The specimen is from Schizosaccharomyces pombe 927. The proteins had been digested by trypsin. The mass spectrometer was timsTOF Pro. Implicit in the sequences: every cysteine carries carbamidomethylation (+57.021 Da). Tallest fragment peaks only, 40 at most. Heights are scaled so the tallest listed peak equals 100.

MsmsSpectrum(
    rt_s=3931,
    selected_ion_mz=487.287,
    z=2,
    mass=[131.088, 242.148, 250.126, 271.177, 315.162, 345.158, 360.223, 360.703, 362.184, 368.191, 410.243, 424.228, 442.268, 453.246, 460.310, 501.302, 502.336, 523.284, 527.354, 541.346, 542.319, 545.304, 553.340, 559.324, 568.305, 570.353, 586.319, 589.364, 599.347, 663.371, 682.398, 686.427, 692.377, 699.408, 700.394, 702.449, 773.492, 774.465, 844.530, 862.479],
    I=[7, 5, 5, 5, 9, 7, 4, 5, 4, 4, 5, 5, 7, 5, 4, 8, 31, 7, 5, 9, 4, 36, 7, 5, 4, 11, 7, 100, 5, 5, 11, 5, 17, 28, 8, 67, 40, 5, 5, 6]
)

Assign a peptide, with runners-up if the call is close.
EAALSTLLR
Match confidence: almost certain, 99%

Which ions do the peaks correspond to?
502.336 [y4], 589.364 [y5], 702.449 [y6], 773.492 [y7], 844.530 [y8], 271.177 [y2-NH3]